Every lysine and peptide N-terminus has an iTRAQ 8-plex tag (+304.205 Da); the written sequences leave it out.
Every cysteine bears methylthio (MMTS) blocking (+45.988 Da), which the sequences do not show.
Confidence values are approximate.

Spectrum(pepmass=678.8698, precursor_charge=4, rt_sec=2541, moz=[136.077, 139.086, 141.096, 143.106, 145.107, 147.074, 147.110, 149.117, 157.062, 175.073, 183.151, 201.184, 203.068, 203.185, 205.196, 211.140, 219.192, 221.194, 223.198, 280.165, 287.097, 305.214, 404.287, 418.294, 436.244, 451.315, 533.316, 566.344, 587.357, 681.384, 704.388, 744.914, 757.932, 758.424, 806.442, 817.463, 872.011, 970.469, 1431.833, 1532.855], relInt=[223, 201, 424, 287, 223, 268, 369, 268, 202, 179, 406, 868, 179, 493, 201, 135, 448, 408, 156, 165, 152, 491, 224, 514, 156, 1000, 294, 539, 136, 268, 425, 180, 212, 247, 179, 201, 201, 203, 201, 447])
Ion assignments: {"y1 +K": 451.315, "y2 +D": 566.344, "y3 +D": 681.384, "y6 +SSD": 970.469, "b1 +I": 418.294, "b2 +D": 533.316, "b4 +GN": 704.388, "b5 +L": 817.463, "b10": 1431.833, "b11 +T": 1532.855, "b13²⁺ +PI": 872.011, "b11-H2O²⁺": 757.932, "b11-NH3²⁺": 758.424, "int SD": 203.068, "int DGN": 287.097, "Imm-Y": 136.077, "whole tag": 305.214}
Call: IDGNLVVRPYTPISSDDDK
Confidence: 99%
Molecular formula: C105[13C]14H194N30[15N]2O39
Precursor error: -3.3 ppm
Cleavages seen: 10 of 18
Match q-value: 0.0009
Protein: NADH-cytochrome b5 reductase 3 (CYB5R3, P00387)
Location: 85-103
Species: Homo sapiens
Precursor neutral mass: 2711.450 Da
Order not fixed by the main ion series: G3-N4, V6-Y10, P12-I13, S14-D16

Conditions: Species of origin: Homo sapiens. Sample conditions: strain: Calu-3; material: cells. Digest: trypsin. Acquisition was done on TripleTOF 5600.